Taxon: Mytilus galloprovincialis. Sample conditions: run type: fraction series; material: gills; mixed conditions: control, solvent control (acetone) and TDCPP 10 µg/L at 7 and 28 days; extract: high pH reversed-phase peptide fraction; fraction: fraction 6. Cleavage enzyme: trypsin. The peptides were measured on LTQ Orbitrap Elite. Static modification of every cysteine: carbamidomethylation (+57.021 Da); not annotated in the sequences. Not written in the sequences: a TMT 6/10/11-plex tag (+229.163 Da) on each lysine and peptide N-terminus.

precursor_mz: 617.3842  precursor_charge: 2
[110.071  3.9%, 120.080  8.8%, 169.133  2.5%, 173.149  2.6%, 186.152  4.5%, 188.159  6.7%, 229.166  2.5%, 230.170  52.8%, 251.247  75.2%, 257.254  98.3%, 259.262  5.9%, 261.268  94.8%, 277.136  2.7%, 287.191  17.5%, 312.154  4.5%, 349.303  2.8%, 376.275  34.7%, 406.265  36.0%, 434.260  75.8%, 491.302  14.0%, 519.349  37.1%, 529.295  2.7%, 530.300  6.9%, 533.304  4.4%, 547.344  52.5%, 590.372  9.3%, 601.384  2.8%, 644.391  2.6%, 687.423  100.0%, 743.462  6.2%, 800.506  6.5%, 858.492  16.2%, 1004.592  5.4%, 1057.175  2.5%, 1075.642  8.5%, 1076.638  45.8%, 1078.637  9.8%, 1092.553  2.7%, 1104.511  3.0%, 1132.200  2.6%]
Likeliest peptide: GFIPVDK (99%)
PTMs: only the fixed ones; Chemical formula: C53[13C]8H98N10[15N]2O14; Theoretical neutral mass: 1232.7535 Da; Intensity explained: 54%; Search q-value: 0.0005; Species: Mytilus galloprovincialis; Precursor neutral mass: 1232.754 Da; Order taken from the database: none
Peaks accounted for: y4 (687.42), b2 (434.26), tag ion (230.17), b3 (547.34), a3 (519.35), a2 (406.27), y1 (376.28), b1 (287.19), b6 (858.49), y2 (491.30), y3 (590.37), imm. F (120.08), y5 (800.51), b5 (743.46), int PVD (312.15), b4 (644.39)